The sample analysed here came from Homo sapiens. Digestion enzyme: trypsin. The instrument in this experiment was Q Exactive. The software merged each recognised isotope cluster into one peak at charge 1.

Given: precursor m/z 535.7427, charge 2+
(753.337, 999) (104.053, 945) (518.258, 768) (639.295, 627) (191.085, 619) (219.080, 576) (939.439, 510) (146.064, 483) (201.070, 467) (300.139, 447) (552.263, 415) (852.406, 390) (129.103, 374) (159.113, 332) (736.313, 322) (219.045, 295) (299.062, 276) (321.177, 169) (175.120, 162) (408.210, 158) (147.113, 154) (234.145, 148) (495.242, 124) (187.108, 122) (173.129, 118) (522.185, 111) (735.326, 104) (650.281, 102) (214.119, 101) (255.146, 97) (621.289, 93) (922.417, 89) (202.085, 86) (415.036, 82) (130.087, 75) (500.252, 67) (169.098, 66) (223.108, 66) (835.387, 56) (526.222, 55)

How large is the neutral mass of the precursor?
That works out to 1069.471 Da: (m/z − 1.00728) × 2.

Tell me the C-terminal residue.
Lysine, K.

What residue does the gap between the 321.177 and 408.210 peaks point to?
It works out to 87.033, which fits serine (S) (residue mass 87.032).

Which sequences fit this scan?
MSVNSGSSSSK
Reliability: near certain

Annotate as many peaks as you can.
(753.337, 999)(y8) (104.053, 945)(Imm-M) (518.258, 768)(none) (639.295, 627)(y7) (191.085, 619)(a2) (219.080, 576)(b2) (939.439, 510)(y10) (146.064, 483)(none) (201.070, 467)(b2-18) (300.139, 447)(b3-18) (552.263, 415)(y6) (852.406, 390)(y9) (129.103, 374)(y1-18) (159.113, 332)(int(SV-28)) (736.313, 322)(y8-17) (219.045, 295)(none) (299.062, 276)(none) (321.177, 169)(y3) (175.120, 162)(none) (408.210, 158)(y4) (147.113, 154)(y1) (234.145, 148)(y2) (495.242, 124)(y5) (187.108, 122)(int(SV)) (173.129, 118)(none) (522.185, 111)(none) (735.326, 104)(y8-18) (650.281, 102)(none) (214.119, 101)(int(VN)) (255.146, 97)(none) (621.289, 93)(y7-18) (922.417, 89)(y10-17) (202.085, 86)(int(NS)) (415.036, 82)(none) (130.087, 75)(y1-17) (500.252, 67)(none) (169.098, 66)(int(SV-18)) (223.108, 66)(none) (835.387, 56)(y9-17) (526.222, 55)(none)

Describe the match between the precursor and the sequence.
m/z calculated: 535.7428. Resulting error: -0.1 ppm.